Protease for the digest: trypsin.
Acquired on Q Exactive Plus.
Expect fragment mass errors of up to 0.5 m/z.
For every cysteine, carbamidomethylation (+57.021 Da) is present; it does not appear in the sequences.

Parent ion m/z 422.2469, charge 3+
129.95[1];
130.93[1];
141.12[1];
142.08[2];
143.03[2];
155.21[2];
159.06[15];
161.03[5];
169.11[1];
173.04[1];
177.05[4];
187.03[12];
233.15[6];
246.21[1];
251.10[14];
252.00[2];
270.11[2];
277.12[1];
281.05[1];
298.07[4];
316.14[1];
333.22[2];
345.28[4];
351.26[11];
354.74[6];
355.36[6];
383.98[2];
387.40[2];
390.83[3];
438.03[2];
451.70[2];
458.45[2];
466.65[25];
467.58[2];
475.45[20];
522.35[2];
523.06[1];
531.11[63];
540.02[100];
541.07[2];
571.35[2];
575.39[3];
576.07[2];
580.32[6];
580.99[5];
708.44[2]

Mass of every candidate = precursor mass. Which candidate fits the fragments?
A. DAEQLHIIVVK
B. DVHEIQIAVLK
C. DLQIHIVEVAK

Result: A, DAEQLHIIVVK.

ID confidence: secure, 99%
What each peak is: a2 = 159.06, b2 = 187.03, b3-H2O = 298.07, y3 = 345.28, y4 = 458.45, y8-H2O 2+ or y8-NH3 2+ = 466.65, y8 2+ = 475.45, y9-H2O 2+ = 531.11, y9 2+ = 540.02, y5 = 571.35, y10 2+ = 575.39